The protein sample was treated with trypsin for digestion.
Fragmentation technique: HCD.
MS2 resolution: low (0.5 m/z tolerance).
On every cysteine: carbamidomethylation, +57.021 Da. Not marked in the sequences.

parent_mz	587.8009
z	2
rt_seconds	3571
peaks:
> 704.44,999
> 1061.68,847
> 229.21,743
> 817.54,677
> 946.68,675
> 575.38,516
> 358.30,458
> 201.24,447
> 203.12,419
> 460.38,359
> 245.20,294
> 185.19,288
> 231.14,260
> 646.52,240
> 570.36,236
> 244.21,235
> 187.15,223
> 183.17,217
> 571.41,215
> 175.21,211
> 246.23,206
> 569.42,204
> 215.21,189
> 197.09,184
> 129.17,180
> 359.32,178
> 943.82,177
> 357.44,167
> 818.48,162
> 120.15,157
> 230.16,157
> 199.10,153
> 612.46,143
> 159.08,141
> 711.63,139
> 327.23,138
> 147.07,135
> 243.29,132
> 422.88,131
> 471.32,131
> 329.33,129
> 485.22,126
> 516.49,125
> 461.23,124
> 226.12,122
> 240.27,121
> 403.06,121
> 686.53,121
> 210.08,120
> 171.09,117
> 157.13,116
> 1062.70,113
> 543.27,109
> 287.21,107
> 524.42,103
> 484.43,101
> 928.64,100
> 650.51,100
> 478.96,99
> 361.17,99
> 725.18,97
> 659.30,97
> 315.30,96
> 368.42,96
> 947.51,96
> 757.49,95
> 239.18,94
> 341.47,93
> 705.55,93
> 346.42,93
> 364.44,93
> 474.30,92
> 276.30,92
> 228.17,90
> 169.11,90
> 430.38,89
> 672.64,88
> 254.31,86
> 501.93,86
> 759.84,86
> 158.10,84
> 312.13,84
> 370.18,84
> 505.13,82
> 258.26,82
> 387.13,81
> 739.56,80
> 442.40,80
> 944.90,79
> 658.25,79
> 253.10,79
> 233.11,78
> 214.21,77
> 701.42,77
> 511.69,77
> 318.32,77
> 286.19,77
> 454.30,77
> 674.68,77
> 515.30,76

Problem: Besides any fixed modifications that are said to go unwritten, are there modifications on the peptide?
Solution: No reportable modification.

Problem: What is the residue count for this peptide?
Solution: Its length is 10 residues.

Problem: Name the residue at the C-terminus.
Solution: Arginine [R].

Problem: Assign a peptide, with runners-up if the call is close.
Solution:
- IDELEDTLAR [99%]

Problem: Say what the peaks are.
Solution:
ion	m/z
y1	175.21
y2	246.23
y3	359.32
y4	460.38
y5	575.38
y6	704.44
y7	817.54
y8	946.68
y9	1061.68
b2	229.21
b3	358.30
b4	471.32
y4-18	442.40
b4-17	454.30
a2	201.24
y4 isotope	461.23
y6 isotope	705.55
y7 isotope	818.48
y8 isotope	947.51
y9 isotope	1062.70

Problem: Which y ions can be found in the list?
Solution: y1, y2, y3, y4, y5, y6, y7, y8 and y9.

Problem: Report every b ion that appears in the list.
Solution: b2, b3 and b4.